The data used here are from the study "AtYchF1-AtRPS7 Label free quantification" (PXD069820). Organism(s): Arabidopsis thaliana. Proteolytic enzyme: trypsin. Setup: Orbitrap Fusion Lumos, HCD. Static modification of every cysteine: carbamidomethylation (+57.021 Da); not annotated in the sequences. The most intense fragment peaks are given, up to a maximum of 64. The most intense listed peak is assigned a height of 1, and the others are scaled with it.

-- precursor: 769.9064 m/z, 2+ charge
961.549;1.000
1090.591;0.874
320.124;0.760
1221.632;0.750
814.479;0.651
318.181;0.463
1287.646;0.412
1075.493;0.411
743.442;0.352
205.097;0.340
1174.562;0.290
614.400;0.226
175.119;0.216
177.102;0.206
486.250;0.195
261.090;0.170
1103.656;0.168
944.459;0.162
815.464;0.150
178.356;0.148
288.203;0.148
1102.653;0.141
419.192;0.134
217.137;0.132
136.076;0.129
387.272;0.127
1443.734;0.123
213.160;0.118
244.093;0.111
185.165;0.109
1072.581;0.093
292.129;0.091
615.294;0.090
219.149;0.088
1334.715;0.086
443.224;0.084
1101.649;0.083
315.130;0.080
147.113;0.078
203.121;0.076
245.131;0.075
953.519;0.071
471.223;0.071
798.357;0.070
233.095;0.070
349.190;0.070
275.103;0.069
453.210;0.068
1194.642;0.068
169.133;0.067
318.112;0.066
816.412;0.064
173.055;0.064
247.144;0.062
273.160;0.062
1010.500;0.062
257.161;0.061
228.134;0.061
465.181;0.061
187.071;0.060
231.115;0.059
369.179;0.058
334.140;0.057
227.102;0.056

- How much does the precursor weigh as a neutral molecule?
  M = (m/z − 1.00728) × 2 = 1537.798 Da.

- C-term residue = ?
  Arginine (R).

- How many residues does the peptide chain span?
  Its length is 13 residues.

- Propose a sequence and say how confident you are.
  - GFIMEFAENLVLR, probability 99%

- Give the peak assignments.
  y1 (175.119), y2 (288.203), y3 (387.272), y5 (614.400), y6 (743.442), y7 (814.479), y8 (961.549), y9 (1090.591), y10 (1221.632), y11 (1334.715), b2 (205.097), b3 (318.181), y9-H2O (1072.581), a2 (177.102), int LV-CO (185.165), int LV (213.160), int IM-CO (217.137), int NL (228.134), int ME-CO (233.095), int EN (244.093), int IM (245.131), int ME (261.090), int AEN (315.130)
Probably co-isolated: DGFVMGEGAGVLVMESLEHAMK [z=3] - y1 (147.113), b2 (173.055), b3 (320.124), y3 (349.190), b4 (419.192), y4 (486.250), y5 (615.294), y9 (1075.493), y10 (1174.562), y11 (1287.646), y13 (1443.734)